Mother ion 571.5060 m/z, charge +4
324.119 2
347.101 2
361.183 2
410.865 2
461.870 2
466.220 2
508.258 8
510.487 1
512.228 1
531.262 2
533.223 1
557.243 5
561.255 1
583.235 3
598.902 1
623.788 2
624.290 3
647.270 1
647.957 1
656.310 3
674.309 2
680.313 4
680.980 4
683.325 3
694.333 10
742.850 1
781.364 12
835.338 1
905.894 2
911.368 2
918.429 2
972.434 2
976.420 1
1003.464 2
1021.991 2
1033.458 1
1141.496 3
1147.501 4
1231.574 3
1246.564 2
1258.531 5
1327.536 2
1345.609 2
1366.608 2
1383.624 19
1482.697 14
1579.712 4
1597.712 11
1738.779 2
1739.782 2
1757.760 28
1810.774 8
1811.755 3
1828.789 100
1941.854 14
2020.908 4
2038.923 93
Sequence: EDPIAC[+57.0215]DVHVNDHSWFGER
Match confidence: 99%
Elemental formula: C98H139N29O33S; Calculated monoisotopic mass: 2281.9811 Da; Precursor mass error: +6.0 ppm; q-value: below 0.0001; Measured neutral mass: 2281.995 Da
Peak identities:
324.119  b3-H2O
347.101  int(AC[+57.0215]D)
361.183  y3
461.870  y11+++
508.258  y4
510.487  y17++++
557.243  int(PIAC[+57.0215]D)
623.788  y10++
647.957  y16+++
656.310  int(PIAC[+57.0215]DV)
680.313  y17+++
694.333  y5
781.364  y6
905.894  y15-H2O++
918.429  y7
1033.458  y8
1147.501  y9
1246.564  y10
1366.608  y11-NH3
1383.624  y11
1482.697  y12
1579.712  y13-H2O
1597.712  y13
1757.760  y14
1810.774  y15-H2O
1811.755  y15-NH3
1828.789  y15
1941.854  y16
2020.908  y17-H2O
2038.923  y17

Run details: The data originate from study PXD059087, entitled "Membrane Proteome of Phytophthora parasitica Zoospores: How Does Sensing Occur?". The sample comes from Phytophthora nicotianae. Experimental condition: material: zoospore flagella membrane fraction; time: zoospore stage; medium: V8 liquid medium, then 2% water agar for 7 days, zoospores released in water; extract: membrane-enriched (Mem-PER), SDS-PAGE gel band in-gel tryptic digest. The proteins underwent trypsin digestion. Tandem mass spectra were obtained on timsTOF Pro.